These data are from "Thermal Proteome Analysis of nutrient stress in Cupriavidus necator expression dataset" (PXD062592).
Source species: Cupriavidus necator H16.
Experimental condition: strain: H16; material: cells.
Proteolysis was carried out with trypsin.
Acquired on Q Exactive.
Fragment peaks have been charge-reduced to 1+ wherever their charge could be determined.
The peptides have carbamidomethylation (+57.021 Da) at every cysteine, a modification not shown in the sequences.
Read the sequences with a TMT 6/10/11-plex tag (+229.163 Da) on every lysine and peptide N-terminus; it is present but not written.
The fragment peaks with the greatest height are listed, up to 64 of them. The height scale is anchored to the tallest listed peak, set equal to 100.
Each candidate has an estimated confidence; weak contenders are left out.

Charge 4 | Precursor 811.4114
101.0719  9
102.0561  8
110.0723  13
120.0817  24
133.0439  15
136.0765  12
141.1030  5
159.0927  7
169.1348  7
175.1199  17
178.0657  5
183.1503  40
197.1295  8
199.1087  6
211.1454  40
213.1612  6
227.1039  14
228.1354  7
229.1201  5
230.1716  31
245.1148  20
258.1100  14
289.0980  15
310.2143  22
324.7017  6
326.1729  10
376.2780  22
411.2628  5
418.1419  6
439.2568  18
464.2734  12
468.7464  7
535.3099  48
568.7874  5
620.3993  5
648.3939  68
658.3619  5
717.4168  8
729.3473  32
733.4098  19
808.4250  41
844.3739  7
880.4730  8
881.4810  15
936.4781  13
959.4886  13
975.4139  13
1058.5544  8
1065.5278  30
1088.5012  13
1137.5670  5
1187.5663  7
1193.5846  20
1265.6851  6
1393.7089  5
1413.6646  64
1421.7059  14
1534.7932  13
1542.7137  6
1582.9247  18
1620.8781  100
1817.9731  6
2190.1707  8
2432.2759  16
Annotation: 101.0719 = immonium Q, 102.0561 = immonium E, 110.0723 = immonium H, 133.0439 = immonium C(cam), 136.0765 = immonium Y, 175.1199 = y1, 228.1354 = internal-AGV, 230.1716 = cleaved tag, 258.1100 = internal-EAG, 310.2143 = internal-VPI, 326.1729 = internal-VEP, 418.1419 = internal-CQE, 439.2568 = internal-PIVE, 464.2734 = b2, 535.3099 = b3, 620.3993 = a4, 648.3939 = b4, 729.3473 = y7, 808.4250 = b5, 844.3739 = y8, 936.4781 = b6, 975.4139 = y9, 1065.5278 = b7, 1088.5012 = y10, 1187.5663 = y11, 1193.5846 = b9, 1413.6646 = y13, 1542.7137 = y14
Assignment: YAAICQEAGVVPIVEPEVLMDGAHSMAR
Confidence: firm
Modifications: only the fixed ones; Precursor mass error: +0.9 ppm; Bond coverage: 15 of 27; Precursor neutral mass: 3241.616 Da; Residues the ladder does not order: Y1-A2, A8-G9, V10-V14, P16-E17, G22-A27